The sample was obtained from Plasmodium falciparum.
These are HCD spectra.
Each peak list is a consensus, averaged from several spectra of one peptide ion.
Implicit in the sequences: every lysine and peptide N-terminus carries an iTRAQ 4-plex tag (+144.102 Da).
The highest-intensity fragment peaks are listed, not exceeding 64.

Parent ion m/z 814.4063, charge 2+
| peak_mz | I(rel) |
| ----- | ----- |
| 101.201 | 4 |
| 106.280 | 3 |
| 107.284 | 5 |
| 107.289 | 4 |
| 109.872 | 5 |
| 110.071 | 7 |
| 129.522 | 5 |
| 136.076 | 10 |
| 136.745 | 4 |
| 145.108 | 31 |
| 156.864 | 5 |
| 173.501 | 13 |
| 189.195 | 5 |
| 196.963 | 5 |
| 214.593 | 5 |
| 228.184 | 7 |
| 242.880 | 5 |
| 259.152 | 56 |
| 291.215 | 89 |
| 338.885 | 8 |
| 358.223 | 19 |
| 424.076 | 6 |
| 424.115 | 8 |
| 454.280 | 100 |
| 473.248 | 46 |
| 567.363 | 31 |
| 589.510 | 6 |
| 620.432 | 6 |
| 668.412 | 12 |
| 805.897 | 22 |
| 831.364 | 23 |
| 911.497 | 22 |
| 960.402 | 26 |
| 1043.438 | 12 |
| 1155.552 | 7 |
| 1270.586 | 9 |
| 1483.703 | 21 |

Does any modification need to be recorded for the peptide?
No modification to report.

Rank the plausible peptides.
NVDEDNETIYK (99%)

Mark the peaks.
136.076 -> immonium Y; 145.108 -> tag ion; 259.152 -> b1+; 291.215 -> y1+; 358.223 -> b2+; 454.280 -> y2+; 473.248 -> b3+; 567.363 -> y3+; 668.412 -> y4+; 805.897 -> parent-NH3++; 831.364 -> b6+; 911.497 -> y6+; 960.402 -> b7+; 1043.438 -> b8-H2O+; 1155.552 -> y8+; 1270.586 -> y9+